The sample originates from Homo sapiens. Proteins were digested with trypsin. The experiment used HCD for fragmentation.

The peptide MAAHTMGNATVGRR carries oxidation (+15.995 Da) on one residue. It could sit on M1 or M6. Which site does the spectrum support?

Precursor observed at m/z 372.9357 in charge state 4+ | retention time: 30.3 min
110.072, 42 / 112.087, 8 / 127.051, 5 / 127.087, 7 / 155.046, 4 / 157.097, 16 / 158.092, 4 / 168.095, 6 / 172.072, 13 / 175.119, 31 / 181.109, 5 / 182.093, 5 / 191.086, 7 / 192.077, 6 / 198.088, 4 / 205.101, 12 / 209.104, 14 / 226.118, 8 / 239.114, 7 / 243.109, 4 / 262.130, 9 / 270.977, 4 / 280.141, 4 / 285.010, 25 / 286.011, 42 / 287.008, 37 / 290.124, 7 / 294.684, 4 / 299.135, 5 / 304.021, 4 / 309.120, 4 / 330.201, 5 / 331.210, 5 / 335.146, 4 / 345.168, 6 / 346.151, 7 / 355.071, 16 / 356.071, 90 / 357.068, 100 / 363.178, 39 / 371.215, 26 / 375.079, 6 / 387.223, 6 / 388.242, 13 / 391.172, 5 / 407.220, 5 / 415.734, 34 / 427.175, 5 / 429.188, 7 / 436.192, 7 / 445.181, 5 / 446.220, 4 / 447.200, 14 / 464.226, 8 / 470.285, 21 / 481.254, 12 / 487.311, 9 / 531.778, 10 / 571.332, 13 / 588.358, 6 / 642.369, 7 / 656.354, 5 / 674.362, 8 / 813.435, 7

On the basis of b4 at 427.175, y9++ at 481.254 and y10++ at 531.778, the site that fits is M1, not M6. M1 is the site: M[Oxidation]AAHTMGNATVGRR.

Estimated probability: 99%
Ions assigned: 110.072 -> H immonium | 112.087 -> R-NH3 immonium | 158.092 -> y1-NH3 | 175.119 -> y1 | 191.086 -> a2 | 226.118 -> b3-CH4SO | 243.109 -> internal GNA | 280.141 -> internal AAH | 294.684 -> y5++ | 330.201 -> y6++ | 363.178 -> b4-CH4SO | 371.215 -> y3-NH3 | 387.223 -> y7++ | 388.242 -> y3 | 407.220 -> y8-NH3++ | 415.734 -> y8++ | 427.175 -> b4 | 464.226 -> b5-CH4SO | 470.285 -> y4-NH3 | 481.254 -> y9++ | 487.311 -> y4 | 531.778 -> y10++ | 571.332 -> y5-NH3 | 588.358 -> y5 | 642.369 -> y6-NH3 | 813.435 -> y8-NH3